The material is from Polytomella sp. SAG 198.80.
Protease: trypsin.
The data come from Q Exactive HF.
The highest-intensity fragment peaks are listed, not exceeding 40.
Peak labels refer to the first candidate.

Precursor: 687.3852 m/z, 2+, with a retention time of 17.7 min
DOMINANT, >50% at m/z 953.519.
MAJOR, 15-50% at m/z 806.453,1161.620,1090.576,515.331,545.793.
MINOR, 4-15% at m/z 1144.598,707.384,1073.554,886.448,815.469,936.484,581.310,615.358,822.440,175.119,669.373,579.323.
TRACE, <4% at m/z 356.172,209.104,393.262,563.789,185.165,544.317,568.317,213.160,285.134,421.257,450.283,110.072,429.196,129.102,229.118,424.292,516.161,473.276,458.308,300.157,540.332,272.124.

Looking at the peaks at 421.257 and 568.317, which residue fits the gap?
The peaks are 147.060 apart, matching phenylalanine (F) with residue mass 147.068.

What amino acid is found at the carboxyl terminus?
R, arginine.

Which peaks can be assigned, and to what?
175.119 y1+ +R; 450.283 y3+ +FK; 579.323 y4+ +E; 707.384 y5+ +Q; 806.453 y6+ +V; 953.519 y7+ +F; 1090.576 y8+ +H; 545.793 y8++; 1161.620 y9+ +A; 581.310 y9++; 213.160 b2+ +LV; 421.257 b4+ +AH; 568.317 b5+ +F; 936.484 y7-NH3+; 1073.554 y8-NH3+; 1144.598 y9-NH3+; 185.165 a2+; 393.262 a4+; 540.332 a5+; 209.104 internal AH; 285.134 internal HF; 356.172 internal AHF; 110.072 imm H

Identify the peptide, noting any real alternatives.
LVAHFVQEFKR (99%)

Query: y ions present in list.
y1, y3, y4, y5, y6, y7, y8 and y9.

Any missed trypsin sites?
Yes; the enzyme missed 1, after K10.